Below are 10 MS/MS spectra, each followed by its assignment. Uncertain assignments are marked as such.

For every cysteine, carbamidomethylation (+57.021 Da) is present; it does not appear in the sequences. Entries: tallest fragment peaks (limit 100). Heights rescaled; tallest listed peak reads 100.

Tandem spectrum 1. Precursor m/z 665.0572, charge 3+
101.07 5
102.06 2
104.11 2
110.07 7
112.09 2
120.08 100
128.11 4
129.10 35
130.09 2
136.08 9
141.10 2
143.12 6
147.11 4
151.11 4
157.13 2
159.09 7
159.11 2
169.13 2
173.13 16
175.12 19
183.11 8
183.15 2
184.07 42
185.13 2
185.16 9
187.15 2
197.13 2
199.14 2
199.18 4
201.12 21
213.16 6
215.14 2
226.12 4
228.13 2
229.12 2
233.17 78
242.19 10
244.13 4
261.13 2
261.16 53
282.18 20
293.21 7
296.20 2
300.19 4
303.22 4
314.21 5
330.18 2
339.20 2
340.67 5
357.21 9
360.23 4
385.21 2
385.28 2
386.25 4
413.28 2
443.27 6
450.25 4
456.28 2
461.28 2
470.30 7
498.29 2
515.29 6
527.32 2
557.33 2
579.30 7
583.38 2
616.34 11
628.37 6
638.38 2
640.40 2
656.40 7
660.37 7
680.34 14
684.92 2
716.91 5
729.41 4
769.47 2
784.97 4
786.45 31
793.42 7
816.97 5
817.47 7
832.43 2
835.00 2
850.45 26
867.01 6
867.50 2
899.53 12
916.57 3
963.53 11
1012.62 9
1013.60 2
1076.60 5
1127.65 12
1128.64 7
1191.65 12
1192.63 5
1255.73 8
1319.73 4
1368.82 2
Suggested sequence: no confident match

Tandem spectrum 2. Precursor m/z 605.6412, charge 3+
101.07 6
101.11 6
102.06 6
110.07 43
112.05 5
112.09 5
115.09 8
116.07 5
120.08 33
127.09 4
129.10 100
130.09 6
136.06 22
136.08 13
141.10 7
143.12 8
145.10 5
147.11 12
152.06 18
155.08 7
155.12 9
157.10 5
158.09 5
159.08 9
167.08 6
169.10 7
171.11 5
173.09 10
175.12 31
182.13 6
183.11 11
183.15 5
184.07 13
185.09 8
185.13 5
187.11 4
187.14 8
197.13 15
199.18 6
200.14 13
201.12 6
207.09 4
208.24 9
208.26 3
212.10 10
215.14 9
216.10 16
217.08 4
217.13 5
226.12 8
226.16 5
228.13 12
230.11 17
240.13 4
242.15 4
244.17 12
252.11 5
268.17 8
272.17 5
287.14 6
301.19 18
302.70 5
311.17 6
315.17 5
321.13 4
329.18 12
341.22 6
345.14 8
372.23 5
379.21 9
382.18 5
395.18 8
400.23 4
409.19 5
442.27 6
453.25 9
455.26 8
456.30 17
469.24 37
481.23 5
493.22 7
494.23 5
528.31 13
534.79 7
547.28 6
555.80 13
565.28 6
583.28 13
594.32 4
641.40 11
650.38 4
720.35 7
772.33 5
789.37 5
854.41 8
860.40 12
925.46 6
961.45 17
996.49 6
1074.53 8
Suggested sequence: none found

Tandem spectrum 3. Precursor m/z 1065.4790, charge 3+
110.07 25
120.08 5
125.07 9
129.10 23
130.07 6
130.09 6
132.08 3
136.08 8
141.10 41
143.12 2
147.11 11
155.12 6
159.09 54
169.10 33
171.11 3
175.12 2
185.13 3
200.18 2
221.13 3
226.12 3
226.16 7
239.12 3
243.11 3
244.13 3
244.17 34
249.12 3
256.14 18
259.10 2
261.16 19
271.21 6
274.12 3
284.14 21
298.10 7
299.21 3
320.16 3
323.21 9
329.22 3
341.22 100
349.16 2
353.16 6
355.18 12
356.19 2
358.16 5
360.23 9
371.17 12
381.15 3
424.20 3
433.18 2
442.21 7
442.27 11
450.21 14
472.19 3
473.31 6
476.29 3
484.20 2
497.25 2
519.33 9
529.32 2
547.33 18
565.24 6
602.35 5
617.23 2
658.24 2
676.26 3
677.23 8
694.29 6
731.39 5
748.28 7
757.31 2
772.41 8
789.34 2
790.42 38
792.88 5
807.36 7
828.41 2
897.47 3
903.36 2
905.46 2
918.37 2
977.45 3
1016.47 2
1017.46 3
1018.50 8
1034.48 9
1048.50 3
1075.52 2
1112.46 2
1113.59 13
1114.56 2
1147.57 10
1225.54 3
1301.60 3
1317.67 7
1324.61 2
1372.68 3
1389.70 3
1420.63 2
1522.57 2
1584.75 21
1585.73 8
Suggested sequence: unassigned

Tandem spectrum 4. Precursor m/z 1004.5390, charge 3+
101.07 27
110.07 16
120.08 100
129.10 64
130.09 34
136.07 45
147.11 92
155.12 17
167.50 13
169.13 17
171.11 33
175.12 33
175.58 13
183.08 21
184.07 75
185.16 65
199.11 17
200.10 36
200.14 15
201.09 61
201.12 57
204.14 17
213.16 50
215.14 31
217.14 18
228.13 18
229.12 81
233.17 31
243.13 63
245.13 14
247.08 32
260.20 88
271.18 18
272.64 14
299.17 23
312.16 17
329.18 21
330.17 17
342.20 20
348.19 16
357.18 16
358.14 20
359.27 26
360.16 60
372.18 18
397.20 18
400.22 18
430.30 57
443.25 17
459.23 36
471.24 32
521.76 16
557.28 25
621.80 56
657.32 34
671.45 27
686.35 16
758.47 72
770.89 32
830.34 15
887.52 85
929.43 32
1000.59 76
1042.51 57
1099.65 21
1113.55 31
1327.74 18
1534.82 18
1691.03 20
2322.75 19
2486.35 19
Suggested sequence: unknown

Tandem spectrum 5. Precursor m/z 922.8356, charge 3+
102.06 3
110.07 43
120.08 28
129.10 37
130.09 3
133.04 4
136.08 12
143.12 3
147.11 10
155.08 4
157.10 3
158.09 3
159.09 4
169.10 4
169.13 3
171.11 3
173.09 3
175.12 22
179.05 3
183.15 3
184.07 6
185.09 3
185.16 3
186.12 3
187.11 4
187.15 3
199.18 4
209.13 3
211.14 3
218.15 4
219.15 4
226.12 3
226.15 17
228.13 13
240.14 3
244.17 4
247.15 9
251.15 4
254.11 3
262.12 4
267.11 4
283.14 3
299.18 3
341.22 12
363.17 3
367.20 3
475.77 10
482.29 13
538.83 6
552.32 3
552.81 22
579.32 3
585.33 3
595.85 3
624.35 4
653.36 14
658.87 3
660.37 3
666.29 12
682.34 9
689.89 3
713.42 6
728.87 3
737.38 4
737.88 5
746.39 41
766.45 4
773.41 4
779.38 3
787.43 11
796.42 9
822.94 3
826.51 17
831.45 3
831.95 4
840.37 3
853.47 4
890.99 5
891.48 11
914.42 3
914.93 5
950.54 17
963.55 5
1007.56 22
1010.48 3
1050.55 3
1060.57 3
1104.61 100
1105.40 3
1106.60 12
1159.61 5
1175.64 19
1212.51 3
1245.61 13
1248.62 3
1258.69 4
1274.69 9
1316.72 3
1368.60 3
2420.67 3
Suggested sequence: KPSSLTVIHLNGEDVAPGPSLTYTIR isolated at M+1
Estimated probability: 90%
Identified fragments: y1 175.12, y4 552.32, y5 653.36, y6 766.45, y7 853.47, y8 950.54, y8(2+) 475.77, y9 1007.56, y10 1104.61, y10(2+) 552.81, y11 1175.64, y12 1274.69, b2 226.15, b3(2+) 157.10, b7 713.42, b8 826.51, b9 963.55, b9(2+) 482.29, b10(2+) 538.83, b11(2+) 595.85, b12(2+) 624.35, b14(2+) 746.39, b16(2+) 831.45, y1-NH3 158.09, y3-H2O(2+) 186.12, y11-H2O(2+) 579.32, b2-NH3 209.13, b14-H2O(2+) 737.38, b14-NH3(2+) 737.88, b15-NH3(2+) 787.43, b16-NH3(2+) 822.94, internal VA-CO 143.12, internal PG 155.08, internal AP 169.10, internal VA 171.11, internal PS 185.09, internal APG 226.12, internal LN 228.13, internal IH 251.15, internal PSSLTV 585.33, E immonium 102.06, H immonium 110.07, Y immonium 136.08

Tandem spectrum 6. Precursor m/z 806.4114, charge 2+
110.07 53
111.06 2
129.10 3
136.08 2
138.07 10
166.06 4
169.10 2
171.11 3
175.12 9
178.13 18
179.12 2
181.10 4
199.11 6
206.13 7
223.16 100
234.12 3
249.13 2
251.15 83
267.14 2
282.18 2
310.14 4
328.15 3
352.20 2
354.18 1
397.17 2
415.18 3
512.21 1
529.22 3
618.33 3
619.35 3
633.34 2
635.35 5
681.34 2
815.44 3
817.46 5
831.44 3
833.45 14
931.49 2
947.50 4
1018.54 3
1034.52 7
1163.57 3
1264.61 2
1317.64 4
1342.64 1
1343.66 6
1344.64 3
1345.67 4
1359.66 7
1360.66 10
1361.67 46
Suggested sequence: no confident match

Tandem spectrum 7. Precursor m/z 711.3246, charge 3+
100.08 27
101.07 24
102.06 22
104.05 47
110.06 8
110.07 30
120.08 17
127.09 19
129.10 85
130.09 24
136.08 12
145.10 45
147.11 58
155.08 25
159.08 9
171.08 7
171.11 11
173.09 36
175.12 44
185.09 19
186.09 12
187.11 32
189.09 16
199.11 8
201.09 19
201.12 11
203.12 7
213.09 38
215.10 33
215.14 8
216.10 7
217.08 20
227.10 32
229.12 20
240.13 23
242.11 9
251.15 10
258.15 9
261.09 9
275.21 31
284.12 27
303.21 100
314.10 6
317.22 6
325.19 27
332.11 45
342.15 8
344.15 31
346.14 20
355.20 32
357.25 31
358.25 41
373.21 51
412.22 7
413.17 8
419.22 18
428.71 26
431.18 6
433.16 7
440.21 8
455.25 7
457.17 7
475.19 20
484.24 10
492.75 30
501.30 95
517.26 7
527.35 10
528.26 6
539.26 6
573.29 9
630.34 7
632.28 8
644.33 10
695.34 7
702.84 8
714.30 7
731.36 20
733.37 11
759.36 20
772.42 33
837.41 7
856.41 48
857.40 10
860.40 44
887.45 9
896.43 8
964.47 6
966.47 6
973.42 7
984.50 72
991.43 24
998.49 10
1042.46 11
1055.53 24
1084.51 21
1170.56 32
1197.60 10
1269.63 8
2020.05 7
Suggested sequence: ATSEDVEMVDAPDAAEPEKK
Estimated probability: 90%
Lower-ranked matches: KATSEDVEMVDAPDAAEPEK (10%)
Identified fragments (top candidate): y1 147.11, y2 275.21, y4 501.30, y4(2+) 251.15, y5 630.34, y7 772.42, y8 887.45, y9 984.50, y9(2+) 492.75, y10 1055.53, y10(2+) 528.26, y11 1170.56, y12 1269.63, b2 173.09, y1-H2O 129.10, y1-NH3 130.09, y9-NH3(2+) 484.24, b2-H2O 155.08, b3-H2O 242.11, b7-H2O 714.30, a2 145.10, internal DAP 284.12, internal SED-H2O 314.10, internal SED 332.11, internal EDV 344.15, internal MVD 346.14, internal PEK 355.20, internal TSED 433.16, internal DVEM 475.19, E immonium 102.06, M immonium 104.05

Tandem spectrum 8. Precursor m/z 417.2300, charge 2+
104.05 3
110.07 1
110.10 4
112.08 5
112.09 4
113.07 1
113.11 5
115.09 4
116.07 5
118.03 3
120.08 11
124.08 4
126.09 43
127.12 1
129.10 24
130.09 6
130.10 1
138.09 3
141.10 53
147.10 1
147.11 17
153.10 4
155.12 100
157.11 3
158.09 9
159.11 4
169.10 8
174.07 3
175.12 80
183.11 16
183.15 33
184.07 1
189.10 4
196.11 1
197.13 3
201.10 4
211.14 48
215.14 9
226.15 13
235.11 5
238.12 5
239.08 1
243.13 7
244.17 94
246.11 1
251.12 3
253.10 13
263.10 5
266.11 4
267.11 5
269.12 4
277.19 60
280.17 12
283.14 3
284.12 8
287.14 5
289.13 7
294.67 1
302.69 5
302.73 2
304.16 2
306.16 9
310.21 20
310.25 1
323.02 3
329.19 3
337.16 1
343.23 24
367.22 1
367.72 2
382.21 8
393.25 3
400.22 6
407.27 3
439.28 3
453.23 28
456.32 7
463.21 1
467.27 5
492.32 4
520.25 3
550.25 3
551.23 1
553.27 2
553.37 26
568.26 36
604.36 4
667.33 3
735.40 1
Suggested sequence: S(+79.97)LPIVPK
Estimated probability: 90%
Identified fragments: y1 147.11, y2 244.17, y3 343.23, y4 456.32, y5 553.37, y5(2+) 277.19, y1-H2O 129.10, y1-NH3 130.09, y2-H2O 226.15, b2-H3PO4 183.11, b3-H3PO4 280.17, b4-H3PO4 393.25, b5-H3PO4 492.32, a2 253.10, internal PIV 310.21, internal PIVP 407.27

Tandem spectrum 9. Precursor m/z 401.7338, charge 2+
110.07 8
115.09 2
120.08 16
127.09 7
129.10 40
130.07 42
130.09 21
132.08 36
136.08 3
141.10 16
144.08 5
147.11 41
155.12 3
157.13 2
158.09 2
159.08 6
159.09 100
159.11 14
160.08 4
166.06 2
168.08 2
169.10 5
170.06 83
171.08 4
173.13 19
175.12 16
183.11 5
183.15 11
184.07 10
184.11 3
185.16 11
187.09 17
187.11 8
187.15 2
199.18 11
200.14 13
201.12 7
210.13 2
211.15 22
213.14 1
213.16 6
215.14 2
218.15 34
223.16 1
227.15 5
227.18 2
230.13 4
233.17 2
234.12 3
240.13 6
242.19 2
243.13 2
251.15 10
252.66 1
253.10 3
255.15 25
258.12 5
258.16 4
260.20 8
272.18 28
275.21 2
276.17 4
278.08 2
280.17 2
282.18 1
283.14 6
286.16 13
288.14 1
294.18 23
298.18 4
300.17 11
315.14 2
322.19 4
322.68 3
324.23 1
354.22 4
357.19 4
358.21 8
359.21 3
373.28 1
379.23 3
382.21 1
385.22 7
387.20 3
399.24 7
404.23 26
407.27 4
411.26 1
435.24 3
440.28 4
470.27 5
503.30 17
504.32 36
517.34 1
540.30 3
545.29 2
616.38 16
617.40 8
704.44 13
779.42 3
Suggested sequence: no confident match

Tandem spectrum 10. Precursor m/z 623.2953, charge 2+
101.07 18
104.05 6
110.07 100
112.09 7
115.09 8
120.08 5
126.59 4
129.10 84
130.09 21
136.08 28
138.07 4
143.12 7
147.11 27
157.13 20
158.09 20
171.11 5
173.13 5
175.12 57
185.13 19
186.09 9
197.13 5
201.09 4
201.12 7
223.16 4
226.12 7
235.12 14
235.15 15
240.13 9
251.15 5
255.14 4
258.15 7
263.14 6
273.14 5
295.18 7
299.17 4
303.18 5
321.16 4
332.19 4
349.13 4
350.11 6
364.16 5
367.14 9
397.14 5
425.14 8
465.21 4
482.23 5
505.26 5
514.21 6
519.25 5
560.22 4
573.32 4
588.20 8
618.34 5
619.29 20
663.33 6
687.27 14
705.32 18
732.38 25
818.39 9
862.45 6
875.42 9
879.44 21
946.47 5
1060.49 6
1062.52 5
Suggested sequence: DNHFIHSGYR
Estimated probability: 80%
Identified fragments: y1 175.12, y4 482.23, y5 619.29, y6 732.38, y7 879.44, b3 367.14, b4 514.21, y1-NH3 158.09, y2-NH3 321.16, y4-NH3 465.21, b3-H2O 349.13, b3-NH3 350.11, H immonium 110.07, R-NH3 immonium 112.09, F immonium 120.08, Y immonium 136.08

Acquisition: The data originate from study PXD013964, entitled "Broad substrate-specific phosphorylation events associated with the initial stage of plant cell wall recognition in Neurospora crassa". organism=Neurospora crassa. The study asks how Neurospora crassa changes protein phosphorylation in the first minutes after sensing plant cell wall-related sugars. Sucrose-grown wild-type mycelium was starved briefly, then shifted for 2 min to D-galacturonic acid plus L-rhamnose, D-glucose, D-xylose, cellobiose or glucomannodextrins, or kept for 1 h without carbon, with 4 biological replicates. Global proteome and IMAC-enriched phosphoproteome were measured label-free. Proteolysis: trypsin. Mass spectrometer used: Q Exactive.